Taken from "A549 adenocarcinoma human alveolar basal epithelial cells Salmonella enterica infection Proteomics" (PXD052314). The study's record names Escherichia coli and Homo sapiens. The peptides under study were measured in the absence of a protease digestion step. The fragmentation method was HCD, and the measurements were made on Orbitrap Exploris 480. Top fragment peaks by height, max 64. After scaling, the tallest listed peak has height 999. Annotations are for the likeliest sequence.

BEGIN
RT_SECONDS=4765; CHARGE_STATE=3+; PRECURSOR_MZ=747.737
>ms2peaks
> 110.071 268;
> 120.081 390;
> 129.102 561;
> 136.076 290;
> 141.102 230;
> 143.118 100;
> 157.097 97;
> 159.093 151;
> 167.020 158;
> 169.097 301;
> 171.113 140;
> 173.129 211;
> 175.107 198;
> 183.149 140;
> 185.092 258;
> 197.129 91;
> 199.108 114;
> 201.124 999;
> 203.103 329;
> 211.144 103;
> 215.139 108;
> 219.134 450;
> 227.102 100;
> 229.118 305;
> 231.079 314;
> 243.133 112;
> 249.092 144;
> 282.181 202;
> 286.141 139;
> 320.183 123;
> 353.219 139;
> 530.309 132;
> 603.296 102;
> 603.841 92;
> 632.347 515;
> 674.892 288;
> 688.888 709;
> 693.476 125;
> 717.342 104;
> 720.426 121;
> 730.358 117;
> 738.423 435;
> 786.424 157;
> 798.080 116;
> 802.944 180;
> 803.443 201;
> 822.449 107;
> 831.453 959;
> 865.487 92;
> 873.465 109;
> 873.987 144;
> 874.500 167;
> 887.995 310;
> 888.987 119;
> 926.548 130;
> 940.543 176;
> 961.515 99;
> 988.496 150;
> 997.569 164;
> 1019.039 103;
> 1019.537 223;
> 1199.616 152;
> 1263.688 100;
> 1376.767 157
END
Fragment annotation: y(2) +TV at 219.134, y(3) +T at 320.183, b(2) +AP at 169.097, b(3) +L at 282.181, b(4) +A at 353.219, b(11)^2 at 603.841, b(12) +G at 1263.688, b(12)^2 at 632.347, b(13) +I at 1376.767, b(13)^2 at 688.888, b(14)^2 +V at 738.423, b(15)^2 +E at 802.944, b(16)^2 +G at 831.453, b(17)^2 +L at 887.995, b(18)^2 +M(ox) at 961.515, y(2)-18 at 201.124, b(16)-18^2 at 822.449, a(2) at 141.102, int GI-28 at 143.118, int GI at 171.113, int TT-28 at 175.107, int PL-28 at 183.149, int TT-18 at 185.092, int TT at 203.103, int PL at 211.144, int VE at 229.118, int M(ox)T-18 at 231.079, int M(ox)T at 249.092, int VEG at 286.141, immonium H at 110.071, immonium F at 120.081, b(15)^2 M+1 at 803.443
Suggested sequence: APLAKVIHDNFGIVEGLM(ox)TTV
How sure: 99%
Mods: oxidation on M18 | Elemental formula: C101H165N25O30S | Calculated monoisotopic mass: 2240.1875 Da | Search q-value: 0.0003 | Protein match: Glyceraldehyde-3-phosphate dehydrogenase (GAPDH, P04406) | Taxon: Homo sapiens | Residues the ladder does not order: A1-P2, K5-F11, T20-V21